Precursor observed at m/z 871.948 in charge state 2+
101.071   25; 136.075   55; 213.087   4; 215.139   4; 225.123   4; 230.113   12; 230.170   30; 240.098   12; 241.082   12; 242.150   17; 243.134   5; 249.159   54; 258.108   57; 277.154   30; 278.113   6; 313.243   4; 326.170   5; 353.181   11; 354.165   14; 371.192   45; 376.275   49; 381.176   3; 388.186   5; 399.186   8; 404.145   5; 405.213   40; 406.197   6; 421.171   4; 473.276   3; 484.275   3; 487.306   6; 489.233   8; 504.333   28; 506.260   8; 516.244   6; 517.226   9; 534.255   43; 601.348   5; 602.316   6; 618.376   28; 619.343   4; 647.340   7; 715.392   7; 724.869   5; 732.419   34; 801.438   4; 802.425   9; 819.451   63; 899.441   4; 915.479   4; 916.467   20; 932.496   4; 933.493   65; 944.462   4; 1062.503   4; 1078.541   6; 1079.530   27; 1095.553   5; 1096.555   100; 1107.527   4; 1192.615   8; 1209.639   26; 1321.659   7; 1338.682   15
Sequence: YLQEIYNSNNQK[TMT6plex] - 99%
PTMs: a TMT 6/10/11-plex tag on K12
Elemental formula: C74[13C]4H120N19[15N]O25
Monoisotopic mass: 1741.8838 Da
Bonds covered: 10 of 11
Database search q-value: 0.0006
Protein match: Fibrinogen gamma chain (FGG, P02679)
Species: Homo sapiens
Peak assignments: 376.275 -> y1, 504.333 -> y2, 618.376 -> y3, 732.419 -> y4, 819.451 -> y5, 933.493 -> y6, 1096.555 -> y7, 1209.639 -> y8, 1338.682 -> y9, 277.154 -> b2, 405.213 -> b3, 534.255 -> b4, 647.340 -> b5, 487.306 -> y2-NH3, 601.348 -> y3-NH3, 715.392 -> y4-NH3, 801.438 -> y5-H2O, 802.425 -> y5-NH3, 915.479 -> y6-H2O, 916.467 -> y6-NH3, 1078.541 -> y7-H2O, 1079.530 -> y7-NH3, 1192.615 -> y8-NH3, 1321.659 -> y9-NH3, 724.869 -> y10-H2O++, 388.186 -> b3-NH3, 516.244 -> b4-H2O, 517.226 -> b4-NH3, 249.159 -> a2, 506.260 -> a4, 619.343 -> a5, 215.139 -> internal-EI-CO, 225.123 -> internal-EI-H2O, 230.113 -> internal-QE-CO, 240.098 -> internal-QE-H2O, 242.150 -> internal-LQ, 243.134 -> internal-EI, 258.108 -> internal-QE, 278.113 -> internal-YN, 353.181 -> internal-LQE-H2O, 371.192 -> internal-LQE, 406.197 -> internal-EIY, 484.275 -> internal-LQEI, 101.071 -> imm. Q, 136.075 -> imm. Y, 230.170 -> cleaved tag

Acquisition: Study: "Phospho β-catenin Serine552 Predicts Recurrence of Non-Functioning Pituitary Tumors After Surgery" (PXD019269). Taxonomy: Homo sapiens. Phosphoproteomic comparison of non-functioning pituitary neuroendocrine tumours grouped as non-invasive/non-recurrent, invasive and recurrent, aiming to find phosphorylation markers of recurrence after surgery. Tumour lysates were pooled per subgroup, TMT 4-plex labelled, combined, fractionated into 12 fractions and each fraction run in duplicate. Sample details: material: pituitary tumour tissue; clinical group: non-functioning pituitary tumour; extract: TiO2 phosphopeptide enrichment; tmt channels: non-invasive/non-recurrent (126), invasive (127, 129), recurrent (130); fraction: bRPLC fraction 2. Proteins were subjected to digestion with trypsin. Which instrument and fragmentation? LTQ Orbitrap and HCD.